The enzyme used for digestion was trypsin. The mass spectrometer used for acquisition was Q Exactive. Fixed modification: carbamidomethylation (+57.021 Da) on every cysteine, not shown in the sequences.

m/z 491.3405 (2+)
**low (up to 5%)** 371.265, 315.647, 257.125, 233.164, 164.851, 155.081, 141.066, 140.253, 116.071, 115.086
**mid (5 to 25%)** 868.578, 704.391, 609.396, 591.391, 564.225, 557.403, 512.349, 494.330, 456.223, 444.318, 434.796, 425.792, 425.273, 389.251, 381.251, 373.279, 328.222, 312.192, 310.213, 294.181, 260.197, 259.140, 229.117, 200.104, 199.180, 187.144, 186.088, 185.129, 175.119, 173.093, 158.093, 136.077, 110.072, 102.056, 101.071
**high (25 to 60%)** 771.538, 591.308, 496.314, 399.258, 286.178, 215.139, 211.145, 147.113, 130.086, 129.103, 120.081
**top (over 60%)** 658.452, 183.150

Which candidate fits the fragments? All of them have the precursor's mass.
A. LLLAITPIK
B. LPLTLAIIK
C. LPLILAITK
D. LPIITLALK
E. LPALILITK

B.

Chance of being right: 0.99
Fragment annotation: 183.150 -> a2, 658.452 -> y6, 211.145 -> b2, 286.178 -> internal TLA, 771.538 -> y7, 147.113 -> y1, 399.258 -> internal LTLA, 130.086 -> y1-NH3, 496.314 -> internal PLTLA, 129.103 -> y1-H2O, 215.139 -> internal LT, 294.181 -> internal PLT-H2O, 434.796 -> y8++, 868.578 -> y8, 260.197 -> y2, 444.318 -> y4, 425.792 -> y8-H2O++, 310.213 -> internal LTL-H2O, 312.192 -> internal PLT, 185.129 -> internal LA, 557.403 -> y5, 425.273 -> b4, 609.396 -> b6, 373.279 -> y3, 187.144 -> internal LT-CO, 591.391 -> b6-H2O, 328.222 -> internal LTL